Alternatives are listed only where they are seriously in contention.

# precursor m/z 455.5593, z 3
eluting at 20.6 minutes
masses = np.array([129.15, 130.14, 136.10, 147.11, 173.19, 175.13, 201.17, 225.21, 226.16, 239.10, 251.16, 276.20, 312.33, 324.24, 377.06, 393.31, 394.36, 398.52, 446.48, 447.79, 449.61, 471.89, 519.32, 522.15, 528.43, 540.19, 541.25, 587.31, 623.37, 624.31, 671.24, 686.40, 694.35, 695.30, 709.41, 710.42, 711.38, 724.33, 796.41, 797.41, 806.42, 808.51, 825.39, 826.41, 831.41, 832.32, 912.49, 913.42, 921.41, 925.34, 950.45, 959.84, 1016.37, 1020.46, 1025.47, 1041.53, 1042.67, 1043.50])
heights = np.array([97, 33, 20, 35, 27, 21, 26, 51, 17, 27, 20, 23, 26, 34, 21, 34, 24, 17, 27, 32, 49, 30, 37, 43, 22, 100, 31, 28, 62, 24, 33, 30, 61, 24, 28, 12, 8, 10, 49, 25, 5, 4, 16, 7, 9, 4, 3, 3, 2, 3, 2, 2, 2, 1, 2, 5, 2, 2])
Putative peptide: HSVSEMASNKFK [99%]
Mods: none
Monoisotopic mass: 1363.6554 Da
Precursor mass error: +0.5 ppm
Share of listed intensity explained: 53%
Bond coverage: 6 of 11
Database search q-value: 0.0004
Protein: 3',5'-cyclic-AMP phosphodiesterase 4D (Pde4d, Q01063)
Neutral mass: 1363.656 Da
Order not shown by the fragments: H1-S2, S4-E5, S8-F11
Fragment matches:
129.15 → y1-H2O
147.11 → y1
225.21 → b2
276.20 → y2-H2O or y7+++
312.33 → y5++
324.24 → b3
449.61 → precursor-H2O+++
519.32 → y4-NH3
540.19 → b5
541.25 → b5 M+1
623.37 → y5
624.31 → y5 M+1
671.24 → b6
694.35 → y6
695.30 → y6 M+1
724.33 → b7-H2O
825.39 → y7
826.41 → y7 M+1
925.34 → b9-H2O
1041.53 → y9
1042.67 → y9 M+1
1043.50 → a10

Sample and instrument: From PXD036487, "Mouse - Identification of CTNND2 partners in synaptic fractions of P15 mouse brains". The biological source of the sample is Mus musculus. Sample details: strain: Swiss; material: brain synaptic membrane fraction; time: postnatal day 15. The proteins underwent trypsin digestion. Mass spectrometer: Orbitrap Fusion. Fragmentation method: HCD. Fragment m/z values are accurate only to about 0.5.